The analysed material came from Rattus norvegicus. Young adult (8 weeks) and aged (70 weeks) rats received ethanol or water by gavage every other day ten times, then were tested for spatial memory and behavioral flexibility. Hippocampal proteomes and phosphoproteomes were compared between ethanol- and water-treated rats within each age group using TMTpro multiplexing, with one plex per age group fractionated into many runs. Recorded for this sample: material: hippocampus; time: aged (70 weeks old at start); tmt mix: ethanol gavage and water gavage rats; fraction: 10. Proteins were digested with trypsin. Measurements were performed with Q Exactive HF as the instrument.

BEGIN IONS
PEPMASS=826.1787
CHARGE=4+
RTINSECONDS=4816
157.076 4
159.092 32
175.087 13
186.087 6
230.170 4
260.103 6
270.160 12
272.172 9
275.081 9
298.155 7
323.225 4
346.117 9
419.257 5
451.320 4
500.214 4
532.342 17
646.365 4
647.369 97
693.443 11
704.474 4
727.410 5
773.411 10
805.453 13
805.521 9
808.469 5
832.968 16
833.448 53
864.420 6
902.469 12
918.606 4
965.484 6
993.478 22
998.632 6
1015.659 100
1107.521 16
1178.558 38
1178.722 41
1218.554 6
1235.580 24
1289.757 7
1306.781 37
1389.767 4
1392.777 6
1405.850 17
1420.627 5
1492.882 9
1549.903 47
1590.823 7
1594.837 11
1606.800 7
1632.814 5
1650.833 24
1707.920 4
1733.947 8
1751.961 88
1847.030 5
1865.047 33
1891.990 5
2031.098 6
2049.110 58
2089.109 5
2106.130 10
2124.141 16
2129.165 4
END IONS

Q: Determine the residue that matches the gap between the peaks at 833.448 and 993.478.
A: The step is 160.030; cysteine (C) with carbamidomethylation has residue mass 160.031 and matches it.

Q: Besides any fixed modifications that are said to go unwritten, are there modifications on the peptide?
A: Yes, it bears a TMTpro tag on the N-terminus, carbamidomethylation on C6, oxidation on W10 and a TMTpro tag on K22.

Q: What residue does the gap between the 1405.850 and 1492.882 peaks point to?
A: Observed difference: 87.032. Matching residue: serine (S). Residue mass: 87.032.

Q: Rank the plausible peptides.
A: [+304.2071]-GGLDWC[+57.0215]NAGW[+15.9949]LSDGSVQYPITK[+304.2071]PR (probable, 90%)

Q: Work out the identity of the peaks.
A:
272.17	y2
704.47	y3
805.52	y4
918.61	y5
1015.66	y6
1178.72	y7
1306.78	y8
1405.85	y9
1492.88	y10
1549.90	y11
832.97	y12++
1751.96	y13
1865.05	y14
2124.14	y16
419.26	b2
532.34	b3
647.37	b4
833.45	b5
993.48	b6
1107.52	b7
1178.56	b8
1235.58	b9
998.63	y6-NH3
1289.76	y8-NH3
1733.95	y13-H2O
1847.03	y14-H2O
2049.11	y15-H2O
2106.13	y16-H2O
1218.55	b9-NH3
1420.63	b10-NH3
805.45	a5
965.48	a6
186.09	int(NA)
260.10	int(GW[+15.9949])
275.08	int(C[+57.0215]N)
346.12	int(C[+57.0215]NA)
159.09	imm(W)